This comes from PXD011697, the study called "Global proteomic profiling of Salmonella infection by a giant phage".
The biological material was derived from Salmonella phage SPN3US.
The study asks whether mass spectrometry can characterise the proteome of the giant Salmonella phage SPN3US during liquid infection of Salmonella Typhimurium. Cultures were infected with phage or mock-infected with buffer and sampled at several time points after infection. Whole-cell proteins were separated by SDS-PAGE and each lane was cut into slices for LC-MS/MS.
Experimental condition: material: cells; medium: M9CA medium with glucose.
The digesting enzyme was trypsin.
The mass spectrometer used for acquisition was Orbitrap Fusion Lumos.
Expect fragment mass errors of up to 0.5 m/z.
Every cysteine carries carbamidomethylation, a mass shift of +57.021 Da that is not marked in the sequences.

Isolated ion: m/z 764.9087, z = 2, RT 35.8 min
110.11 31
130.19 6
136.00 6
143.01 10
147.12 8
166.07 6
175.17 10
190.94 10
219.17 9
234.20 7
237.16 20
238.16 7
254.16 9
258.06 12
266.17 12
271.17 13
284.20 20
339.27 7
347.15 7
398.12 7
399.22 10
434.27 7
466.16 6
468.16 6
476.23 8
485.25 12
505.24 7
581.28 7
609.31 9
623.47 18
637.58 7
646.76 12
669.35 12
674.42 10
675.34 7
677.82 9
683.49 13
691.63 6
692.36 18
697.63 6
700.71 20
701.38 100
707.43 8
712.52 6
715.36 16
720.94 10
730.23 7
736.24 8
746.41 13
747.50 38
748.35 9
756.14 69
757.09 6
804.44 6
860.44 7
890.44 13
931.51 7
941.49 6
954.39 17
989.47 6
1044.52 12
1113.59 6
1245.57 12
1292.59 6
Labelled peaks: 110.11 = imm(H), 130.19 = y1-NH3, 147.12 = y1, 254.16 = b2-NH3, 266.17 = y2-H2O, 271.17 = b2, 284.20 = y2, 398.12 = y3, 399.22 = b3, 485.25 = y4, 609.31 = b5, 623.47 = b11²⁺, 669.35 = y6, 746.41 = b6, 756.14 = precursor-H2O²⁺, 860.44 = b7, 931.51 = b8, 1044.52 = b9, 1245.57 = b11
Peptide call: NRQPLHNALSNHK [0.99]
Modifications: none; Elemental formula: C64H105N25O19; Theoretical neutral mass: 1527.8019 Da; Precursor error: +0.6 ppm; Bonds covered: 10 of 12; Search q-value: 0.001; Protein match: Putative major capsid protein (SPN3US_0075, G5DEG8); Protein's organism: Salmonella phage; Measured neutral mass: 1527.803 Da; Peptide ends: one end was not made by the enzyme